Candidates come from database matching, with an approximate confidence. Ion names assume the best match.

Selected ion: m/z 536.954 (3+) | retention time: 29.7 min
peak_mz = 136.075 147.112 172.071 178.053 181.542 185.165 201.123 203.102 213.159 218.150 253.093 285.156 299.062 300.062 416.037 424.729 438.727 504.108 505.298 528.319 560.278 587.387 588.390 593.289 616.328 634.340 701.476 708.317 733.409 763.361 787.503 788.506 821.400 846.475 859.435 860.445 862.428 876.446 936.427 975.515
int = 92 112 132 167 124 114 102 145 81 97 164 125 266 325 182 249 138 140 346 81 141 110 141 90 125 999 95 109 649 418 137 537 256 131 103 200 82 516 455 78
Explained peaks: y1 147.11, y2 218.15, y5 505.30, y6 634.34, y7 733.41, b6 763.36, b7 876.45, b7^2+ 438.73, b8 975.52, y2-NH3 201.12, y6-H2O 616.33, int(LV-CO) 185.17, int(LV) 213.16
Proposed peptide: KKFDDELVESSLAK
Probability: 0.90
Molecular formula: C71H117N17O25 | Calculated monoisotopic mass: 1607.8407 Da | Species: Homo sapiens | Order not shown by the fragments: K1-E6, S10-L12

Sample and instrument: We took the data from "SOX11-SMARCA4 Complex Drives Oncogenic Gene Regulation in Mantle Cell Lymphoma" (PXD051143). Source organism: Homo sapiens. Sample details: strain: JVM2; material: nuclear protein extract; genotype: BioID2-SOX11 fusion; treatment: doxycycline 0.1 ug/mL and biotin 50 uM; time: 24 h; extract: streptavidin pull-down of biotinylated proteins. Cleavage enzyme: trypsin. Run on Orbitrap Fusion Lumos, fragmented with HCD.